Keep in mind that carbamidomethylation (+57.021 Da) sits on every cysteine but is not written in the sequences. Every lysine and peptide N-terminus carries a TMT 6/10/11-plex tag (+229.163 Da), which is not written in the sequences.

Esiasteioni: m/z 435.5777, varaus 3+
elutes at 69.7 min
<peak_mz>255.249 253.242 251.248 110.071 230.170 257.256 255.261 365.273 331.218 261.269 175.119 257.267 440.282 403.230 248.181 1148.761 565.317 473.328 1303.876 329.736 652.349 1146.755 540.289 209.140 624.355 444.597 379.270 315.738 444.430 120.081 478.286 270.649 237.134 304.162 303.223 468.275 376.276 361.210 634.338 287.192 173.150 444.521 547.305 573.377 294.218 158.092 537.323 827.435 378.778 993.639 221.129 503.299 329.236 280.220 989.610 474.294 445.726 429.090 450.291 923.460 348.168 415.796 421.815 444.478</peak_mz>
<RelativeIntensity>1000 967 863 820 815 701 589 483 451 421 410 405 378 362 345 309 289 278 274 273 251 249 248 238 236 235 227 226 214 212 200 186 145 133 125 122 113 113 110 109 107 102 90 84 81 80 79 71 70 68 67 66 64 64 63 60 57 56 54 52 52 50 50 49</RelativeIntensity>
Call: TFSSLHVER
How sure: near certain, 99%
Modified residues: only the fixed ones
Elemental formula: C55[13C]4H94N15[15N]O17
Matched intensity: 33%
Bonds covered: 8 of 8
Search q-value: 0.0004
Measured neutral mass: 1303.711 Da
What each peak is: 175.12 y1; 304.16 y2; 403.23 y3; 540.29 y4; 270.65 y4^2; 827.44 y7; 331.22 b1; 478.29 b2; 565.32 b3; 652.35 b4; 158.09 y1-NH3; 547.31 b3-H2O; 634.34 b4-H2O; 303.22 a1; 450.29 a2; 537.32 a3; 624.36 a4; 110.07 H immonium; 120.08 F immonium; 230.17 whole tag

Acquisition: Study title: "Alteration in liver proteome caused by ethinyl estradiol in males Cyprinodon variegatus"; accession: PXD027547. This one is from Cyprinodon variegatus. Conditions of this sample: run type: fraction series; material: liver; sex: male; TMT mix: 5 ethinyl estradiol 100 ng/L pools and 5 solvent control (DMSO) pools; time: 7 days exposure. The digesting enzyme was trypsin. Data were collected on LTQ Orbitrap Elite.